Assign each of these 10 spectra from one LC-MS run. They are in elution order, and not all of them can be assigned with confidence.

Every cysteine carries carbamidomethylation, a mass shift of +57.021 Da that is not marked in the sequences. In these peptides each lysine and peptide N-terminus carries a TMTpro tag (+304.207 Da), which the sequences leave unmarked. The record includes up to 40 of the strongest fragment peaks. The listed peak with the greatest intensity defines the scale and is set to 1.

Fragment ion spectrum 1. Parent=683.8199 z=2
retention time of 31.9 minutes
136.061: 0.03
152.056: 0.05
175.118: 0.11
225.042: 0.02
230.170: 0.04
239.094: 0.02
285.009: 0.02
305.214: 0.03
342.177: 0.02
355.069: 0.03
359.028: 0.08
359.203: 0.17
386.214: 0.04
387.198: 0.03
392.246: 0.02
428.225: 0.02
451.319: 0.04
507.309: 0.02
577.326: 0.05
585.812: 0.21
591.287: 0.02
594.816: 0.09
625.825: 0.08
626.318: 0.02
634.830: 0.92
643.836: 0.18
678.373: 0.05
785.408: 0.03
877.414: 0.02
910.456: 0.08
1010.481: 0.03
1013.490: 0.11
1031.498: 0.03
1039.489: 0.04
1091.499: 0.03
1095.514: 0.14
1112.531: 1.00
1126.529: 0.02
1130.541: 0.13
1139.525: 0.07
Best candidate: SGQTYS(+79.97)PSR - 99%
Mods: phosphorylation on S6; Residues the ladder does not order: G2-Q3, Y5-S6, P7-S8
Fragment annotation:
| m/z | ion |
|---|---|
| 175.118 | y1 |
| 305.214 | tag ion |
| 342.177 | y3-NH3 |
| 359.203 | y3 |
| 392.246 | b1 |
| 428.225 | y4-H3PO4 |
| 577.326 | b3 |
| 591.287 | y5-H3PO4 |
| 634.830 | precursor-H3PO4++ |
| 678.373 | b4 |
| 877.414 | y8-H3PO4 |
| 910.456 | b6-H3PO4 |

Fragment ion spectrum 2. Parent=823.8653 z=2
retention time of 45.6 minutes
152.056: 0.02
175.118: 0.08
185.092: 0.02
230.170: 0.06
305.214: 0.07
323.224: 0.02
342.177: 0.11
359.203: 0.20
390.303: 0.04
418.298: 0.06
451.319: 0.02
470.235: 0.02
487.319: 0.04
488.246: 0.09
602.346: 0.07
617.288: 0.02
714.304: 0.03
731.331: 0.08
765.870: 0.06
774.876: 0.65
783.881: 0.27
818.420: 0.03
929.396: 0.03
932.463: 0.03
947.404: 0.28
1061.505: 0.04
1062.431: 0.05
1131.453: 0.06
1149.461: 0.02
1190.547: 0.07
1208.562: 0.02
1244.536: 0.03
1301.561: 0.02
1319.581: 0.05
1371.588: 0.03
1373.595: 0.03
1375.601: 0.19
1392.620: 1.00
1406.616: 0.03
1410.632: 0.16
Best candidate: LS(+79.97)DSENEEPSR - 99%
Mods: phosphorylation on S2; Residues the ladder does not order: S4-E5, P9-S10
Fragment annotation:
| m/z | ion |
|---|---|
| 175.118 | y1 |
| 185.092 | internal-PS |
| 305.214 | tag ion |
| 342.177 | y3-NH3 |
| 359.203 | y3 |
| 390.303 | a1 |
| 418.298 | b1 |
| 470.235 | y4-H2O |
| 487.319 | b2-H3PO4 |
| 488.246 | y4 |
| 602.346 | b3-H3PO4 |
| 617.288 | y5 |
| 714.304 | y6-NH3 |
| 731.331 | y6 |
| 774.876 | precursor-H3PO4++ |
| 818.420 | b5-H3PO4 |
| 929.396 | y8-H2O |
| 932.463 | b6-H3PO4 |
| 947.404 | y8 |
| 1061.505 | b7-H3PO4 |
| 1062.431 | y9 |
| 1131.453 | y10-H3PO4 |
| 1190.547 | b8-H3PO4 |

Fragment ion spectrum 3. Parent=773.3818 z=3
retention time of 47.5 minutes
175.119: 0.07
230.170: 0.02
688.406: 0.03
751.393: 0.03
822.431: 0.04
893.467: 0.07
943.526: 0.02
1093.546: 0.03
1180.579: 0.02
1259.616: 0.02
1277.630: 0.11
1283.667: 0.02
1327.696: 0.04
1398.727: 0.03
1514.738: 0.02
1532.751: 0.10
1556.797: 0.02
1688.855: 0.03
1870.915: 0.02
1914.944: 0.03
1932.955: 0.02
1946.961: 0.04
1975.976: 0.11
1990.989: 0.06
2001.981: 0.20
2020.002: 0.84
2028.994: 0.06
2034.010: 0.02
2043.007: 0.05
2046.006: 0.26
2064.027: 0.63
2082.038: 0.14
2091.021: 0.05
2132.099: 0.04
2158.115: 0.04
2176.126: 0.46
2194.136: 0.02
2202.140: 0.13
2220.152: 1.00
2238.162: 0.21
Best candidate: GTS(+79.97)RPGTPSAEAASTSSTLR - 50%; GT(+79.97)SRPGTPSAEAASTSSTLR - 30%; GTSRPGT(+79.97)PSAEAASTSSTLR - 15%
Fragment annotation (first sequence):
| m/z | ion |
|---|---|
| 175.119 | y1 |
| 688.406 | b4-H3PO4 |
| 751.393 | y7 |
| 822.431 | y8 |
| 893.467 | y9 |
| 943.526 | b7-H3PO4 |
| 1093.546 | y11 |
| 1180.579 | y12 |
| 1259.616 | y13-H2O |
| 1277.630 | y13 |
| 1327.696 | b11-H3PO4 |
| 1398.727 | b12-H3PO4 |
| 1514.738 | y16-H2O |
| 1532.751 | y16 |
| 1556.797 | b14-H3PO4 |
| 1688.855 | y17 |
| 1932.955 | b18-H3PO4 |

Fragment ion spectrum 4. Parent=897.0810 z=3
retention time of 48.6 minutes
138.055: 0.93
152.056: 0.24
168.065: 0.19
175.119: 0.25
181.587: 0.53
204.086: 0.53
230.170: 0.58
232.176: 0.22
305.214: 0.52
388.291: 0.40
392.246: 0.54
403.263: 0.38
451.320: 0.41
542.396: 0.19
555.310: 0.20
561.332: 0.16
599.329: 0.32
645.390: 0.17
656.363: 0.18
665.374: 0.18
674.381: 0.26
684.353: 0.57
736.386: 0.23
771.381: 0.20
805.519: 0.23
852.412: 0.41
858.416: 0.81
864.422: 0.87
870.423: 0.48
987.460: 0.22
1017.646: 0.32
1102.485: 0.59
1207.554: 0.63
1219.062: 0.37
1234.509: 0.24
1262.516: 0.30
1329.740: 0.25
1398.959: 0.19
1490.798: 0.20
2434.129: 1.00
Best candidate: SYESSEDCPEAASS(+79.97)PTRK - 80%; SYESSEDCPEAAS(+79.97)SPTRK - 15%
Fragment annotation (first sequence):
| m/z | ion |
|---|---|
| 305.214 | tag ion |
| 392.246 | b1 |
| 403.263 | y4++ |
| 451.320 | y1 |
| 555.310 | b2 |
| 656.363 | a3 |
| 665.374 | y10-H3PO4++ |
| 684.353 | b3 |
| 771.381 | b4 |
| 805.519 | y4 |
| 858.416 | b5 |
| 864.422 | precursor-H3PO4+++ |
| 987.460 | b6 |
| 1102.485 | b7 |
| 1262.516 | b8 |
| 1329.740 | y10-H3PO4 |

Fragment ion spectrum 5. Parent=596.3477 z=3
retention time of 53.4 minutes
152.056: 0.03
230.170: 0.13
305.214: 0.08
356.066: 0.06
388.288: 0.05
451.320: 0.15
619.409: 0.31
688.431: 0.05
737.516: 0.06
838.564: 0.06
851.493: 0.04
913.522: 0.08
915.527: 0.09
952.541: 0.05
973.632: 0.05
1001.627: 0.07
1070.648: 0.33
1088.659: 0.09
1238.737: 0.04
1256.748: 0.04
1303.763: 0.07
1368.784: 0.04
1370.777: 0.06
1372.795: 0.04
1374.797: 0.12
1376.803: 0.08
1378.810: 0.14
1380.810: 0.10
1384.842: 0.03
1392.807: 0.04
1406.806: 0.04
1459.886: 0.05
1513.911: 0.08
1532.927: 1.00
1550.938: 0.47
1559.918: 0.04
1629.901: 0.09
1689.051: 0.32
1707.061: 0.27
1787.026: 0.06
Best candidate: KTYS(+79.97)PAK - 99%
Mods: phosphorylation on S4; Residues the ladder does not order: P5-A6
Fragment annotation:
| m/z | ion |
|---|---|
| 305.214 | tag ion |
| 451.320 | y1 |
| 619.409 | y3 |
| 688.431 | y4-H3PO4 |
| 737.516 | b1 |
| 838.564 | b2 |
| 851.493 | y5-H3PO4 |
| 952.541 | y6-H3PO4 |
| 973.632 | a3 |
| 1001.627 | b3 |
| 1070.648 | b4-H3PO4 |
| 1238.737 | b6-H3PO4 |
| 1787.026 | precursor |

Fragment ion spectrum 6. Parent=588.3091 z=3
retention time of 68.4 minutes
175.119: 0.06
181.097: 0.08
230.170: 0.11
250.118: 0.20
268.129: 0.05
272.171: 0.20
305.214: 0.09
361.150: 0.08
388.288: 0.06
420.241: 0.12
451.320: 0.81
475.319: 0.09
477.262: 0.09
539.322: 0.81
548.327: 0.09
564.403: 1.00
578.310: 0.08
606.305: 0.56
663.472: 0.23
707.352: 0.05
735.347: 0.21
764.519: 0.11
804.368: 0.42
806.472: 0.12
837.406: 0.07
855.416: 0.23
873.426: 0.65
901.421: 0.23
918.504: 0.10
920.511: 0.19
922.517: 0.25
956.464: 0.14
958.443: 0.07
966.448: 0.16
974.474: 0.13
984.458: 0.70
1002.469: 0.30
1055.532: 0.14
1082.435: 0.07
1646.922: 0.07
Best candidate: DGEES(+79.97)PTVLK - 99%
Mods: phosphorylation on S5; Residues the ladder does not order: S5-P6
Fragment annotation:
| m/z | ion |
|---|---|
| 305.214 | tag ion |
| 420.241 | b1 |
| 451.320 | y1 |
| 477.262 | b2 |
| 564.403 | y2 |
| 578.310 | a3 |
| 606.305 | b3 |
| 663.472 | y3 |
| 707.352 | a4 |
| 735.347 | b4 |
| 764.519 | y4 |
| 804.368 | b5-H3PO4 |
| 901.421 | b6-H3PO4 |
| 1002.469 | b7-H3PO4 |
| 1082.435 | b7-H2O |

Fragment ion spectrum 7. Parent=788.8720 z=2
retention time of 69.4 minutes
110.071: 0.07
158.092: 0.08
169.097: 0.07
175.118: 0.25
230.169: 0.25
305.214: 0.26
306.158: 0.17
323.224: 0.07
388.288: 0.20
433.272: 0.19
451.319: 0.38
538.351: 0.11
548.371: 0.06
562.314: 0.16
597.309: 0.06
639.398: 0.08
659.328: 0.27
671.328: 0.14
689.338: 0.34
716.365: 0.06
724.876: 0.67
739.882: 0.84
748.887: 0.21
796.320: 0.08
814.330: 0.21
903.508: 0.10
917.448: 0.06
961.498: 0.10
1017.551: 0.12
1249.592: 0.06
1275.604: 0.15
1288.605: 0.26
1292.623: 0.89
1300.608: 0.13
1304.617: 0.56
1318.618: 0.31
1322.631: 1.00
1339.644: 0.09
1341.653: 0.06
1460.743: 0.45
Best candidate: QELDLNSS(+79.97)MR - 75%; QELDLNS(+79.97)SMR - 20%
Fragment annotation (first sequence):
| m/z | ion |
|---|---|
| 158.092 | y1-NH3 |
| 175.118 | y1 |
| 305.214 | tag ion |
| 306.158 | y2 |
| 433.272 | b1 |
| 562.314 | b2 |
| 689.338 | y6-H3PO4 |
| 739.882 | precursor-H3PO4++ |
| 903.508 | b5 |
| 917.448 | y8-H3PO4 |
| 1017.551 | b6 |

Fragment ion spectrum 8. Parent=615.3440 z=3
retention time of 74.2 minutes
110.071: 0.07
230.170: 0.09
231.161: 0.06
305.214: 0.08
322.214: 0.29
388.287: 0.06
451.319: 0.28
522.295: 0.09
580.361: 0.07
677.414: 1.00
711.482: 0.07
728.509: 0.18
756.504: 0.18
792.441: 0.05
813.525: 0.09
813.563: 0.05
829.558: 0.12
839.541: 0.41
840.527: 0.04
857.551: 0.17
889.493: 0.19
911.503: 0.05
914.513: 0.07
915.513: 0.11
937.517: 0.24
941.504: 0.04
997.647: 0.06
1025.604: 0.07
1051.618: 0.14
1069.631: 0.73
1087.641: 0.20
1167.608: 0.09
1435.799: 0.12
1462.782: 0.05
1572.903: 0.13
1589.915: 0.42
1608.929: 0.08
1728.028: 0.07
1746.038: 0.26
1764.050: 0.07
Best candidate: RLS(+79.97)LTPDPEK - 99%
Mods: phosphorylation on S3; Residues the ladder does not order: L2-T5
Fragment annotation:
| m/z | ion |
|---|---|
| 231.161 | b1++ |
| 305.214 | tag ion |
| 322.214 | b3-H3PO4++ |
| 451.319 | y1 |
| 580.361 | y2 |
| 677.414 | y3 |
| 756.504 | b4-H3PO4 |
| 792.441 | y4 |
| 857.551 | b5-H3PO4 |
| 889.493 | y5 |
| 937.517 | b5-H2O |
| 1069.631 | b7-H3PO4 |
| 1167.608 | b7 |

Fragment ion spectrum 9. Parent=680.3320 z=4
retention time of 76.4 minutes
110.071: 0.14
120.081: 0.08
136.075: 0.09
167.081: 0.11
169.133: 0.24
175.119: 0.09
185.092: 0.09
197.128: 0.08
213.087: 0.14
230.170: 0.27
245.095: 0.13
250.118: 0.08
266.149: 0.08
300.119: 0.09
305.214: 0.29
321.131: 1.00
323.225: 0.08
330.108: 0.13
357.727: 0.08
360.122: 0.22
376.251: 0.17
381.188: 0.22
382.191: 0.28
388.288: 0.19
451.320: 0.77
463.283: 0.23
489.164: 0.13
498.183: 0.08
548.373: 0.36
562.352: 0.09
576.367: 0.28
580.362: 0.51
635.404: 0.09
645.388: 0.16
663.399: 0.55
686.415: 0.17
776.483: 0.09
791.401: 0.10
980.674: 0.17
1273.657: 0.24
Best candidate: ASLSPM(+15.99)DEPVPDSES(+79.97)PVEK - 75%; ASLSPM(+15.99)DEPVPDS(+79.97)ESPVEK - 10%
Fragment annotation (first sequence):
| m/z | ion |
|---|---|
| 167.081 | internal-SP-H2O |
| 169.133 | internal-PV-CO |
| 185.092 | internal-SP |
| 197.128 | internal-PV |
| 213.087 | internal-PD |
| 245.095 | internal-PM(+15.99) |
| 300.119 | internal-PDS |
| 305.214 | tag ion |
| 360.122 | internal-PM(+15.99)D |
| 376.251 | b1 |
| 451.320 | y1 |
| 463.283 | b2 |
| 489.164 | internal-PM(+15.99)DE |
| 548.373 | a3 |
| 562.352 | y2-H2O |
| 576.367 | b3 |
| 580.362 | y2 |
| 635.404 | a4 |
| 645.388 | b4-H2O |
| 663.399 | b4 |
| 776.483 | y4 |
| 1273.657 | y9-H3PO4 |

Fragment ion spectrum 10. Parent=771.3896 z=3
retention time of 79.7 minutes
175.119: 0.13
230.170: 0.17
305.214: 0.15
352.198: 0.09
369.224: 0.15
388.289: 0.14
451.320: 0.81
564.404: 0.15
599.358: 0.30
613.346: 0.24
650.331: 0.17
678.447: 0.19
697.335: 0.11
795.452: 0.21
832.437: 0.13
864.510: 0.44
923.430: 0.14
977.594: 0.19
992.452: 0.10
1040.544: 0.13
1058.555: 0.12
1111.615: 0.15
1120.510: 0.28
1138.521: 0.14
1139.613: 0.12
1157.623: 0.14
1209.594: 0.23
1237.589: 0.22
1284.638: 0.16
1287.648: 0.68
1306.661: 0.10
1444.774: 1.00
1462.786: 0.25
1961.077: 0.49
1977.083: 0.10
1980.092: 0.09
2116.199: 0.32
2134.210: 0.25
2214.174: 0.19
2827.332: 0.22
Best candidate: S(+79.97)RS(+79.97)PESQVIGENIK - 90%; SRS(+79.97)PES(+79.97)QVIGENIK - 5%
Mods: phosphorylation on S1 and phosphorylation on S3; Residues the ladder does not order: S1-V8, G10-E11
Fragment annotation (first sequence):
| m/z | ion |
|---|---|
| 305.214 | tag ion |
| 451.320 | y1 |
| 564.404 | y2 |
| 678.447 | y3 |
| 697.335 | b3-H3PO4 |
| 864.510 | y5 |
| 923.430 | b5-H3PO4 |
| 977.594 | y6 |
| 1138.521 | b7-H3PO4 |
| 1237.589 | b8-H3PO4 |

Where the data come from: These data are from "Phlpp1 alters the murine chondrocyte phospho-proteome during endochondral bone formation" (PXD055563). The sample was sourced from Mus musculus. The sample: material: chondrocytes; extract: phosphopeptide enriched (Fe-NTA); fraction: 11. Proteolysis: trypsin. Note that the instrument was Orbitrap Fusion Lumos.